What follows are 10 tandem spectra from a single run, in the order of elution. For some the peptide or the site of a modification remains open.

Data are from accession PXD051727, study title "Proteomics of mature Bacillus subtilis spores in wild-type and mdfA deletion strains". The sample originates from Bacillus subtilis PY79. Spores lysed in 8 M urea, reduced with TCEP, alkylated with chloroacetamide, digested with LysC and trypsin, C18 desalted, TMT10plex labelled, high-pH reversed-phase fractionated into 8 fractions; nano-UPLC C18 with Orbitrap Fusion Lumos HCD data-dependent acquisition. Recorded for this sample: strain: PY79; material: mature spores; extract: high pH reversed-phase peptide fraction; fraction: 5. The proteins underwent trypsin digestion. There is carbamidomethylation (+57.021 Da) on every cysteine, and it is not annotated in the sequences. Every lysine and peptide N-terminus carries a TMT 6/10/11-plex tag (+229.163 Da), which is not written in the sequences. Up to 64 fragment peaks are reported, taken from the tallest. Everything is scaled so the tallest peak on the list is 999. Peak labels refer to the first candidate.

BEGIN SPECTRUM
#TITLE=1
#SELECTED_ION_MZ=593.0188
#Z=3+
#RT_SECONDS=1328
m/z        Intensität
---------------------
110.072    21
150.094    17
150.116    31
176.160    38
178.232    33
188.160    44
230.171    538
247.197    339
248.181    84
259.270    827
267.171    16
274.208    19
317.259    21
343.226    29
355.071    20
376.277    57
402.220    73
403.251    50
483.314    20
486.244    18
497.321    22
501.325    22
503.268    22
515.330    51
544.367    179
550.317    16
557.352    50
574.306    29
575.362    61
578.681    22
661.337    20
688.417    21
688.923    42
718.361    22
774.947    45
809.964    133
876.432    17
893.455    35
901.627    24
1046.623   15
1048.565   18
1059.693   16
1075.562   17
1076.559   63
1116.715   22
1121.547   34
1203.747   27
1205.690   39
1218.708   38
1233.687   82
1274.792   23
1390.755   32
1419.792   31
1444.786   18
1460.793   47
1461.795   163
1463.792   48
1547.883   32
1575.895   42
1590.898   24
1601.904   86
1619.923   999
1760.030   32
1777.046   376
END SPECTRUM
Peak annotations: 230.171 [cleaved tag] | 376.277 [y(1)] | 402.220 [b(2)] | 503.268 [b(3)] | 544.367 [y(3)] | 574.306 [b(4)] | 661.337 [b(5)] | 688.417 [y(10)^2+] | 718.361 [b(6)] | 876.432 [b(8)] | 901.627 [y(4)] | 1059.693 [y(6)] | 1116.715 [y(7)] | 1203.747 [y(8)] | 1205.690 [a(9)] | 1233.687 [b(9)] | 1274.792 [y(9)] | 1777.046 [prec]
Sequences that fit:
  GDTASGGTKPAK: good
Protein's organism: Bacillus subtilis
Neutral mass: 1776.035 Da
Residues whose order the peaks leave open: G1-D2, G7-T8, P10-A11

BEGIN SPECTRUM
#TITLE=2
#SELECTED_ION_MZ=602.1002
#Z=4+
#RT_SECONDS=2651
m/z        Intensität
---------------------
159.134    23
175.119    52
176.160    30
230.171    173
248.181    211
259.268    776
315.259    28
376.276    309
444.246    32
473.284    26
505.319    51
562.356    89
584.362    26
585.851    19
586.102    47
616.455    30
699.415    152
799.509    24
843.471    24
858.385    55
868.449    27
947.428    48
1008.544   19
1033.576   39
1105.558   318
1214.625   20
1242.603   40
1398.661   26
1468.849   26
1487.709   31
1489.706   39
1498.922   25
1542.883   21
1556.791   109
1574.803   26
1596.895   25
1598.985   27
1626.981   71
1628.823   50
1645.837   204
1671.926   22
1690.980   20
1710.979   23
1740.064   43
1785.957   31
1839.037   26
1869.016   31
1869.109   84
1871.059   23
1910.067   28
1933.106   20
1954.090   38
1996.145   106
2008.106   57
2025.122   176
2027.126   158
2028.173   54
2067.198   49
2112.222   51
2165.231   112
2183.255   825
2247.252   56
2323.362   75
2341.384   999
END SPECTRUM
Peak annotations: 175.119 [y(1)] | 230.171 [cleaved tag] | 473.284 [y(4)] | 586.102 [prec-CH4SO^4+] | 799.509 [b(3)-CH4SO] | 843.471 [y(7)] | 1498.922 [b(7)-CH4SO] | 1542.883 [y(11)] | 1626.981 [b(8)-CH4SO] | 1671.926 [y(12)] | 1690.980 [b(8)] | 1740.064 [b(9)-CH4SO] | 1869.109 [b(10)-CH4SO] | 1933.106 [b(10)]
Sequences that fit:
  M[+15.9949]KEVNKEQIEQAVR: good
Protein's organism: Bacillus subtilis
Neutral mass: 2404.372 Da
Residues whose order the peaks leave open: M1-K2, V4-E7, I9-E10, Q11-V13

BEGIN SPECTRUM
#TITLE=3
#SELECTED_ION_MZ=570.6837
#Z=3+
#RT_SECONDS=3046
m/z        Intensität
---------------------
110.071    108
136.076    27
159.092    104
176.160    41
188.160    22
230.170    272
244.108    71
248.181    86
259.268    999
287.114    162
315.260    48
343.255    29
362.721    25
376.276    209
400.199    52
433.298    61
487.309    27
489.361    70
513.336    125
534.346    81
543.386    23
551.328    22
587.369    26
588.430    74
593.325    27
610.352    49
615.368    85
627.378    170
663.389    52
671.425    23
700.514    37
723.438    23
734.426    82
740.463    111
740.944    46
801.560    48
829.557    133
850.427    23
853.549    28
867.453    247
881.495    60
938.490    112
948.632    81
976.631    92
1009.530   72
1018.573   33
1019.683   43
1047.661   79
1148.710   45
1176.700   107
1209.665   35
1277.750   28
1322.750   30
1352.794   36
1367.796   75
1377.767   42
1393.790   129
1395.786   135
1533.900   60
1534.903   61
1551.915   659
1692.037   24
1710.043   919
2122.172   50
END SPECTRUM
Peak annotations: 110.071 [Imm-H] | 230.170 [cleaved tag] | 376.276 [y(1)] | 487.309 [b(3)] | 489.361 [y(2)] | 587.369 [a(4)] | 588.430 [y(3)] | 615.368 [b(4)] | 850.427 [b(6)-NH3] | 867.453 [b(6)] | 938.490 [b(7)] | 1009.530 [b(8)] | 1710.043 [prec]
Sequences that fit:
  SLGQHDAAIVLK: good
Protein's organism: Bacillus subtilis
Neutral mass: 1709.029 Da
Residues whose order the peaks leave open: S1-G3, H5-D6
Probably mixed in: LKEFAETGK, 3+, precursor 570.69. Ions: 433.298 [y(2)] | 534.346 [y(3)] | 663.389 [y(4)] | 700.514 [b(2)] | 734.426 [y(5)] | 829.557 [b(3)] | 881.495 [y(6)] | 976.631 [b(4)] | 1047.661 [b(5)] | 1176.700 [b(6)] | 1277.750 [b(7)] | 1367.796 [y(8)]

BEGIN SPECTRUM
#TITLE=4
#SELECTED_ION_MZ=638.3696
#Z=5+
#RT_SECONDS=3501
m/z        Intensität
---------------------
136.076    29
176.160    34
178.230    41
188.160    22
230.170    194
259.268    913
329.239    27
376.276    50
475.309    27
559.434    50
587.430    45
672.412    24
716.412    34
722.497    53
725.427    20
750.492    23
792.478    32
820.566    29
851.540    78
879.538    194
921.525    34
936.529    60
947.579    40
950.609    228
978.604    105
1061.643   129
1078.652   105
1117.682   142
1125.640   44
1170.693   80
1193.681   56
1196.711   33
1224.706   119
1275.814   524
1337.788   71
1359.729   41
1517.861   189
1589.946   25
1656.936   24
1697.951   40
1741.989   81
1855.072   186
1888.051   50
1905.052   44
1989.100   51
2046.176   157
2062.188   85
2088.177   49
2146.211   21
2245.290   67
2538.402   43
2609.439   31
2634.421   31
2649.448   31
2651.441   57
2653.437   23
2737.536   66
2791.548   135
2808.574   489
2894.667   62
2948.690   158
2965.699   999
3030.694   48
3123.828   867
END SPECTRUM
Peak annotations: 136.076 [Imm-Y] | 230.170 [cleaved tag] | 376.276 [y(1)] | 475.309 [y(4)^2+] | 559.434 [a(1)] | 587.430 [b(1)] | 722.497 [a(2)] | 750.492 [b(2)] | 820.566 [y(3)] | 851.540 [a(3)] | 879.538 [b(3)] | 950.609 [a(4)] | 978.604 [b(4)] | 1061.643 [b(5)-CH4SO] | 1078.652 [y(5)] | 1125.640 [b(5)] | 1193.681 [y(6)] | 1224.706 [b(6)-CH4SO] | 1337.788 [b(7)-CH4SO] | 1517.861 [y(9)] | 1656.936 [y(10)-NH3] | 2046.176 [y(13)-NH3] | 2245.290 [y(15)-CH4SO]
Sequences that fit:
  KYEVM[+15.9949]YIIRPNIDEESKK: firm
Protein's organism: Bacillus subtilis
Neutral mass: 3186.812 Da
Residues whose order the peaks leave open: Y6-R9, P10-I12, S16-K17

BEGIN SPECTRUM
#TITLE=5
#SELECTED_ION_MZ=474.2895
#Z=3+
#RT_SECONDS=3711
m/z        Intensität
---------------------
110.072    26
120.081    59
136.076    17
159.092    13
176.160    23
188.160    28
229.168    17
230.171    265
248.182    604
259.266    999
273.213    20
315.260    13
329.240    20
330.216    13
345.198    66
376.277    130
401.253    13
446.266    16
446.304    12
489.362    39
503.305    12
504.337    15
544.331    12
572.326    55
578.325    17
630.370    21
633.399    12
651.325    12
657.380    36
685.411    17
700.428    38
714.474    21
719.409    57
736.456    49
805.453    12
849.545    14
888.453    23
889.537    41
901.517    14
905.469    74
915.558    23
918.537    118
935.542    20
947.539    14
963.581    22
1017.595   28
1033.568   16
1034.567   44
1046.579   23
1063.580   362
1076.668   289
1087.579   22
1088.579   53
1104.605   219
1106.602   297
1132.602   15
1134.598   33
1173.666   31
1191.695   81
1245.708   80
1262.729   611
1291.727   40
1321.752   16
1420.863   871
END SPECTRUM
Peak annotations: none
Sequences that fit: none found
Neutral mass: 1419.847 Da

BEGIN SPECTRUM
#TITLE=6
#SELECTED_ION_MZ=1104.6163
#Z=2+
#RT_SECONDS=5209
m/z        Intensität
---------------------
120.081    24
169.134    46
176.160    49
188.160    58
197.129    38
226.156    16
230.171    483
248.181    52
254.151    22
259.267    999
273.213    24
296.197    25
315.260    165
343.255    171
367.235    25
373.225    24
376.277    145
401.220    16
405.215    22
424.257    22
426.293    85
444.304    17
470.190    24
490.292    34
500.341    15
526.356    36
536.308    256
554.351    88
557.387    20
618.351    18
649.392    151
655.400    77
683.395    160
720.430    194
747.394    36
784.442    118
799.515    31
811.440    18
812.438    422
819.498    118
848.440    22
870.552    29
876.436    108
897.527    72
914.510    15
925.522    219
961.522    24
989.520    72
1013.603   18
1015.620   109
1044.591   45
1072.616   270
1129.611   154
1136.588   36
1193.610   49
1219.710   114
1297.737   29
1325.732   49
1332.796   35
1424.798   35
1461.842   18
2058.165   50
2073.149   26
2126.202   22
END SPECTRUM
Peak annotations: 120.081 [Imm-F] | 230.171 [cleaved tag] | 254.151 [int(GPV)] | 296.197 [int(PVV)] | 315.260 [a(1)] | 343.255 [b(1)] | 367.235 [int(PVVA)] | 376.277 [y(1)] | 401.220 [int(FGPV)] | 426.293 [b(2)-CH4SO] | 490.292 [b(2)] | 536.308 [y(2)] | 554.351 [b(3)-CH4SO] | 618.351 [b(3)] | 649.392 [y(3)] | 683.395 [b(4)-CH4SO] | 720.430 [y(4)] | 747.394 [b(4)] | 812.438 [b(5)-CH4SO] | 819.498 [y(5)] | 848.440 [a(5)] | 876.436 [b(5)] | 925.522 [b(6)-CH4SO] | 961.522 [a(6)] | 989.520 [b(6)] | 1015.620 [y(7)] | 1072.616 [prec-CH4SO^2+] | 1129.611 [b(8)-CH4SO] | 1136.588 [b(7)] | 1193.610 [b(8)] | 1219.710 [y(9)] | 1325.732 [b(10)-CH4SO] | 1332.796 [y(10)] | 1424.798 [b(11)-CH4SO] | 1461.842 [y(11)]
Sequences that fit:
  LM[+15.9949]QEEIFGPVVAICK: firm
Protein's organism: Bacillus subtilis
Neutral mass: 2207.218 Da
Residues whose order the peaks leave open: P9-V10

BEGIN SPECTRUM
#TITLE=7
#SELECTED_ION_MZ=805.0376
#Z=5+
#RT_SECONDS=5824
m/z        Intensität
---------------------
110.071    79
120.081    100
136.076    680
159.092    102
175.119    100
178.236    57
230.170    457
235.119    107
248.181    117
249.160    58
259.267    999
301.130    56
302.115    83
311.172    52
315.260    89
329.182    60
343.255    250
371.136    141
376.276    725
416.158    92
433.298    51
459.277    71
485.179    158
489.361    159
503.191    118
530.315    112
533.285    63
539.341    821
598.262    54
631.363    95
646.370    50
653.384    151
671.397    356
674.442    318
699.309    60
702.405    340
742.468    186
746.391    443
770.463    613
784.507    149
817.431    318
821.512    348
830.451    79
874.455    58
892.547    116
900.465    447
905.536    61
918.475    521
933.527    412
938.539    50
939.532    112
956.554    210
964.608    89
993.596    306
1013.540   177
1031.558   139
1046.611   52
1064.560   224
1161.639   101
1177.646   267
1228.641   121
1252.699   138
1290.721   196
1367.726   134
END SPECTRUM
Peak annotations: 110.071 [Imm-H] | 136.076 [Imm-Y] | 230.170 [cleaved tag] | 311.172 [int(IQS-H2O)] | 329.182 [int(IQS)] | 376.276 [y(1)] | 459.277 [b(3)] | 530.315 [b(4)] | 539.341 [y(2)] | 631.363 [b(5)] | 702.405 [y(3)] | 746.391 [b(6)] | 817.431 [b(7)] | 900.465 [b(8)-H2O] | 918.475 [b(8)] | 1013.540 [b(9)-H2O] | 1031.558 [b(9)] | 1228.641 [b(11)-H2O]
Sequences that fit:
  AGTATDATIQSLLPHLEKDDILIDGGNTYYK: good
Protein's organism: Bacillus subtilis
Neutral mass: 4020.152 Da
Residues whose order the peaks leave open: A1-T3, Q10-T28

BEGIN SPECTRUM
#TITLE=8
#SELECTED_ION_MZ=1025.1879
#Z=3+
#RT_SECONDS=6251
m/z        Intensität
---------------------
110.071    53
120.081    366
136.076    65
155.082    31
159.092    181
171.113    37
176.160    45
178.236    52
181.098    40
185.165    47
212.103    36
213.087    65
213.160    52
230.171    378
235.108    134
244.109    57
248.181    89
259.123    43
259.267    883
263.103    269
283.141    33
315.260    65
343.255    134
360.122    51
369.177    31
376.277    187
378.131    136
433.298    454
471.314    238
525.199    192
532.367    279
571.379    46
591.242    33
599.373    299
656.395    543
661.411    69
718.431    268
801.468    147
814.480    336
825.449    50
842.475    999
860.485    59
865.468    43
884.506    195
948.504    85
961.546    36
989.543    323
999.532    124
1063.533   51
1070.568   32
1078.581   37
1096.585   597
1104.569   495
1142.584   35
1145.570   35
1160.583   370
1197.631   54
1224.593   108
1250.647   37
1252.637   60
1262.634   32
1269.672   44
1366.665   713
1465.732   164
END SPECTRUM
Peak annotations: 120.081 [Imm-F] | 159.092 [Imm-W] | 171.113 [int(VA)] | 185.165 [int(VI-CO)] | 213.087 [int(PD)] | 213.160 [int(VI)] | 230.171 [cleaved tag] | 235.108 [int(FD-CO)] | 244.109 [int(GW)] | 263.103 [int(FD)] | 315.260 [a(1)] | 343.255 [b(1)] | 360.122 [int(PDM[+15.9949])] | 376.277 [y(1)] | 378.131 [int(DFD)] | 433.298 [y(2)] | 471.314 [b(2)] | 525.199 [int(FDFD)] | 532.367 [y(3)] | 571.379 [a(3)] | 599.373 [b(3)] | 656.395 [b(4)] | 661.411 [y(4)] | 718.431 [y(5)] | 801.468 [y(6)-CH4SO] | 814.480 [a(5)] | 825.449 [b(5)-NH3] | 842.475 [b(5)] | 865.468 [y(6)] | 948.504 [y(7)-CH4SO] | 961.546 [a(6)] | 989.543 [b(6)] | 1063.533 [y(8)-CH4SO] | 1104.569 [b(7)] | 1160.583 [y(9)-CH4SO] | 1224.593 [y(9)] | 1366.665 [b(9)] | 1465.732 [b(10)]
Sequences that fit:
  IQQGWFDFDVIVATPDM[+15.9949]M[+15.9949]GEVGK: firm
Protein's organism: Bacillus subtilis
Neutral mass: 3072.542 Da
Residues whose order the peaks leave open: F8-D9, I11-T14, P15-M17

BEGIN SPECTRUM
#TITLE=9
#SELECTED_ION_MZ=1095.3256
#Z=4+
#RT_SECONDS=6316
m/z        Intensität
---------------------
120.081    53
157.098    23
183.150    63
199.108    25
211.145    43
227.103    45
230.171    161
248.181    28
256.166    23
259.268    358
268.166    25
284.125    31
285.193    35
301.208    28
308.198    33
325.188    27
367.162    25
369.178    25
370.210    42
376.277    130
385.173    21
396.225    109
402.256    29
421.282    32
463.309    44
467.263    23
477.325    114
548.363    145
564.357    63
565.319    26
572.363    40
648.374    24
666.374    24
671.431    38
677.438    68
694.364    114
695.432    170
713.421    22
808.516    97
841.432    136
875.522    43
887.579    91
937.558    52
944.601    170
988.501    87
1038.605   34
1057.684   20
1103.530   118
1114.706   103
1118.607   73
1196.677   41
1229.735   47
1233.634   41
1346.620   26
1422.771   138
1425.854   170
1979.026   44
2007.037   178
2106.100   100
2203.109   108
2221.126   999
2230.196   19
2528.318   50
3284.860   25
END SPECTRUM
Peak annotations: 120.081 [Imm-F] | 230.171 [cleaved tag] | 284.125 [int(PEG)] | 301.208 [b(1)] | 308.198 [int(PPI)] | 376.277 [y(1)] | 385.173 [int(SAPE)] | 402.256 [b(2)] | 421.282 [int(PPIL)] | 477.325 [y(2)] | 548.363 [y(3)] | 565.319 [b(3)] | 572.363 [int(KVD)] | 671.431 [int(VKVD)] | 694.364 [b(4)] | 695.432 [y(4)] | 808.516 [y(5)] | 841.432 [b(5)] | 937.558 [y(6)] | 988.501 [b(6)] | 1038.605 [y(7)] | 1196.677 [y(9)] | 1422.771 [y(11)] | 2203.109 [b(15)-NH3]
Sequences that fit:
  ATYEFFNNEGFVKVDPPILTGSAPEGTTELFATK: good
Protein's organism: Bacillus subtilis
Neutral mass: 4377.273 Da
Residues whose order the peaks leave open: N7-A23, P24-E25, G26-T27

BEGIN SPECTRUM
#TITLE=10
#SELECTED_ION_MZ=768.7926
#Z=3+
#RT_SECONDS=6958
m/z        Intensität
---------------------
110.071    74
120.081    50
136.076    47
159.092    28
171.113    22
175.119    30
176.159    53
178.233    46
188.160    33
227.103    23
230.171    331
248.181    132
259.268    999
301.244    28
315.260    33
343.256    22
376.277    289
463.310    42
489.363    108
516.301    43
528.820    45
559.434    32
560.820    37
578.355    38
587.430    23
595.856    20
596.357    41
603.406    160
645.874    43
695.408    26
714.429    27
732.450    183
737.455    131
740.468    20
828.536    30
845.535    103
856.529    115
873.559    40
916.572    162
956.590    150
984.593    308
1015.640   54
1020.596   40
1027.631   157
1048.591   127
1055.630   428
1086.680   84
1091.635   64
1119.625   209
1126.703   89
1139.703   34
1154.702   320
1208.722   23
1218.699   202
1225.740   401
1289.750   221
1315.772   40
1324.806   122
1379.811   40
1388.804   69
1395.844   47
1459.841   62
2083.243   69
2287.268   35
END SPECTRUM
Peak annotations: 230.171 [cleaved tag] | 376.277 [y(1)] | 489.363 [y(2)] | 559.434 [a(1)] | 587.430 [b(1)] | 603.406 [y(3)] | 732.450 [y(4)] | 845.535 [y(5)] | 856.529 [b(4)-CH4SO] | 916.572 [y(6)] | 984.593 [b(5)-CH4SO] | 1015.640 [y(7)] | 1020.596 [a(5)] | 1048.591 [b(5)] | 1055.630 [b(6)-CH4SO] | 1086.680 [y(8)] | 1091.635 [a(6)] | 1119.625 [b(6)] | 1154.702 [b(7)-CH4SO] | 1218.699 [b(7)] | 1225.740 [b(8)-CH4SO] | 1324.806 [b(9)-CH4SO] | 1388.804 [b(9)] | 1395.844 [b(10)-CH4SO] | 1459.841 [b(10)]
Sequences that fit:
  KGM[+15.9949]EQAVAVAIENLK: firm
Neutral mass: 2303.356 Da
Residues whose order the peaks leave open: G2-Q5